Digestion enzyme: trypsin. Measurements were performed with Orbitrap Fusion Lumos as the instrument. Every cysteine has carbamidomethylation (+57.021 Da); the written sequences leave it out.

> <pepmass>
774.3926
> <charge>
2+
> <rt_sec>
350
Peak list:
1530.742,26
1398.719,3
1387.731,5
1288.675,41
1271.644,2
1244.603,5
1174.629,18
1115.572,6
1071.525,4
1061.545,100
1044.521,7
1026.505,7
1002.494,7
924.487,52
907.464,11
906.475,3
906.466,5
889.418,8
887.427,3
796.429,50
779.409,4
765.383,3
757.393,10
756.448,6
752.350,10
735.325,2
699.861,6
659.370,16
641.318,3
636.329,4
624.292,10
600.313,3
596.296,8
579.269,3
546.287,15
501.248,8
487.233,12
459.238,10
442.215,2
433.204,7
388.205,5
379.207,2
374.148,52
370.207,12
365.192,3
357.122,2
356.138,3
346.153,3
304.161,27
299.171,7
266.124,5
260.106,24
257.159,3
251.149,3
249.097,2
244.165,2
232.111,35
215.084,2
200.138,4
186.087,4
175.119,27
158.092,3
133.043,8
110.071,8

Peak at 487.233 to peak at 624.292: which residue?
The step is 137.059; histidine (H) has residue mass 137.059 and matches it.

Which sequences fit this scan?
#1 CVNIHQHLLEER [near certain]

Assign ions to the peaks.
110.07 (H immonium), 133.04 (a1), 158.09 (y1-NH3), 175.12 (y1), 232.11 (a2), 251.15 (int(IH)), 260.11 (b2), 266.12 (int(HQ)), 304.16 (y2), 346.15 (a3), 356.14 (b3-H2O), 357.12 (b3-NH3), 365.19 (int(NIH)), 374.15 (b3), 379.21 (int(IHQ)), 433.20 (y3), 459.24 (a4), 487.23 (b4), 546.29 (y4), 596.30 (a5), 624.29 (b5), 636.33 (y10-NH3++), 659.37 (y5), 735.33 (b6-NH3), 752.35 (b6), 765.38 (p-H2O++), 779.41 (y6-NH3), 796.43 (y6), 906.48 (y7-H2O), 907.46 (y7-NH3), 924.49 (y7), 1002.49 (b8), 1044.52 (y8-NH3), 1061.55 (y8), 1115.57 (b9), 1174.63 (y9), 1271.64 (y10-NH3), 1288.68 (y10), 1387.73 (y11)

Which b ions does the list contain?
b2, b3, b4, b5, b6, b8 and b9.

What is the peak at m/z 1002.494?
m/z 1002.494 corresponds to b8, i.e. the first 8 residues (CVNIHQHL), charge 1+.

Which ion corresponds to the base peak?
mz=1061.545; ion=y8; description=the last 8 residues (HQHLLEER), charge 1+

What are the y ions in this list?
y1, y2, y3, y4, y5, y6, y7, y8, y9, y10 and y11.